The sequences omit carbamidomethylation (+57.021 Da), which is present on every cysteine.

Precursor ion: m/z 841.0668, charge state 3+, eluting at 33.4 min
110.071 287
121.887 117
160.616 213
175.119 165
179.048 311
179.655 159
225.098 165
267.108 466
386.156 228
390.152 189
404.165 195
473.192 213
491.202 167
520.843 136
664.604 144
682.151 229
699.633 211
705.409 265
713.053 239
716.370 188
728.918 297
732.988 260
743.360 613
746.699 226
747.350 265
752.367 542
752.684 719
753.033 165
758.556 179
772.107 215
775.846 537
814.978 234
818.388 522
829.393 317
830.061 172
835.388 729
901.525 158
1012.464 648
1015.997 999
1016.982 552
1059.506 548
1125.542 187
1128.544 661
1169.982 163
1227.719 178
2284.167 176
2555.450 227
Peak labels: 175.119 -> y1; 747.350 -> y6; 818.388 -> y7; 1012.464 -> y9; 1125.542 -> y10; 1015.997 -> y18²⁺; 1059.506 -> y19²⁺; 752.367 -> y20³⁺; 267.108 -> b2; 404.165 -> b3; 491.202 -> b4; 386.156 -> b3-H2O; 473.192 -> b4-H2O; 835.388 -> parent-NH3³⁺; 110.071 -> immonium H
Leading candidate: EHHSPQSHQQSLLGHAYGQSHR
Confidence: 90%
Calculated monoisotopic mass: 2520.1755 Da; Share of listed intensity explained: 42%; Bond coverage: 8 of 21; Protein's organism: Homo sapiens; Stretches of unproven order: E1-H2, P5-L12, G14-H15, Y17-H21

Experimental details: Sample organism: Homo sapiens. Recorded for this sample: material: ejaculated spermatozoa. The digestion used trypsin. The technique used to fragment the peptides was HCD.